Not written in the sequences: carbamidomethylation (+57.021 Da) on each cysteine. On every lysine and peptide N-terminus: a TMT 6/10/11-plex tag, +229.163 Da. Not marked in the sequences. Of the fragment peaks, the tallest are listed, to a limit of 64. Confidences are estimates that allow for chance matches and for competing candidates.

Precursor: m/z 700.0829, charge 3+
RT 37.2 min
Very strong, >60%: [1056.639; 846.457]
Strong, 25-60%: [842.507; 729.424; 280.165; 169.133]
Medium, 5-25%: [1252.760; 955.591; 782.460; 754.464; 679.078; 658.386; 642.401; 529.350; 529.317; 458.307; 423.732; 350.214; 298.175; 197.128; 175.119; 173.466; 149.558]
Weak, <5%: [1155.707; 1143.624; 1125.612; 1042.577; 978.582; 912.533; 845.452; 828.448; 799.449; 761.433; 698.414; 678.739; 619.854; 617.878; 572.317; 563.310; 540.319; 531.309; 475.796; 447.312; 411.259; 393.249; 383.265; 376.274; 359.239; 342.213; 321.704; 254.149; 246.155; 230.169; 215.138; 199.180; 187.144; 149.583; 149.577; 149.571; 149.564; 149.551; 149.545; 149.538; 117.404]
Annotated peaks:
PV-CO internal 169.133
y1 175.119
TL-CO internal 187.144
PV internal 197.128
TL internal 215.138
cleaved tag 230.169
y2 246.155
PVT-H2O internal 280.165
PVT internal 298.175
y3-NH3 342.213
y3 359.239
PVTL internal 411.259
y4 458.307
b3 529.317
y5 529.350
y12-H2O 2+ 617.878
b4 642.401
y6 658.386
p-CH4SO 3+ 678.739
p-CH4SO 3+ 13C 679.078
y7 729.424
b6-CH4SO 782.460
b6-H2O 828.448
y8 842.507
b6 846.457
y9 955.591
b8-CH4SO 978.582
b8 1042.577
y10 1056.639
b9-H2O 1125.612
b9 1143.624
y11 1155.707
y12 1252.760
Candidate: ALDLGM[+15.9949]PVTLIAEAVLAR, probability 0.90
Modifications: oxidation on M6 | Elemental formula: C91[13C]4H165N22[15N]O27S | Theoretical neutral mass: 2097.2071 Da | Mass error: +9.4 ppm | Bonds covered: 14 of 17 | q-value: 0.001 | From protein: 6-phosphogluconate dehydrogenase, decarboxylating (CTHT_0060270, G0SEZ8) | Precursor neutral mass: 2097.227 Da | Termini: one end was not made by the enzyme

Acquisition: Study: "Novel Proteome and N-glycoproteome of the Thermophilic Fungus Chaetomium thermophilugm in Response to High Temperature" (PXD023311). The biological material was derived from Thermochaetoides thermophila. Sample details: strain: CGMCC 3.17990; material: mycelium; medium: CCM medium; time: 3 days growth; temperature: 30, 50 and 55 °C mixed in one TMT set; fraction: 3. Digested with trypsin. Which instrument and fragmentation? Q Exactive Plus and HCD.